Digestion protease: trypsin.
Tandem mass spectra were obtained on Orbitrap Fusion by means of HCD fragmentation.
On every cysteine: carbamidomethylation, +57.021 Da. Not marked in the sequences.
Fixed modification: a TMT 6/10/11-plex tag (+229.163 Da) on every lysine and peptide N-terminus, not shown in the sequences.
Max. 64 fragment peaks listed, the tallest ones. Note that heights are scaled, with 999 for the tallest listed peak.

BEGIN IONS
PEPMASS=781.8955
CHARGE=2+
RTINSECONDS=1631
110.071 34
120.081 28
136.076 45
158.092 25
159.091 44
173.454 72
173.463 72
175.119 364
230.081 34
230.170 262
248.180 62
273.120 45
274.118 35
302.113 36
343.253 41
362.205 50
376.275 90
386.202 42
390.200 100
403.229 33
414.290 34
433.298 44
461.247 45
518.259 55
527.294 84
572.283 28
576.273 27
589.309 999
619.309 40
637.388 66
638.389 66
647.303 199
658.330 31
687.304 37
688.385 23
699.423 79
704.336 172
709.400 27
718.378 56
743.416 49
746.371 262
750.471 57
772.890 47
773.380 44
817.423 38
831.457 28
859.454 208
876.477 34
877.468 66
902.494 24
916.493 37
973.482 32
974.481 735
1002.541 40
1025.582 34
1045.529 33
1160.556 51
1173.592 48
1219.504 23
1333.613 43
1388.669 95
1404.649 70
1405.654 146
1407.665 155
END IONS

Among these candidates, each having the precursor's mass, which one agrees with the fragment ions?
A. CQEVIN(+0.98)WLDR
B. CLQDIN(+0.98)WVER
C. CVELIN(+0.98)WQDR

CQEVIN(+0.98)WLDR, choice A. Matched b and y ions by option: 16 for A, 12 for B and 4 for C.

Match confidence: 0.99
Annotated peaks: 158.092 -> y1-NH3, 159.091 -> W immonium, 175.119 -> y1, 230.170 -> cleaved tag, 273.120 -> y2-NH3, 274.118 -> int(N(+0.98)W-CO), 302.113 -> int(N(+0.98)W), 362.205 -> a1, 386.202 -> y3-NH3, 390.200 -> b1, 403.229 -> y3, 518.259 -> b2, 572.283 -> y4-NH3, 589.309 -> y4, 619.309 -> a3, 647.303 -> b3, 687.304 -> y5-NH3, 704.336 -> y5, 718.378 -> a4, 746.371 -> b4, 772.890 -> prec-H2O(2+), 773.380 -> prec-NH3(2+), 817.423 -> y6, 831.457 -> a5, 859.454 -> b5, 916.493 -> y7, 974.481 -> b6, 1045.529 -> y8, 1160.556 -> b7, 1173.592 -> y9, 1388.669 -> b9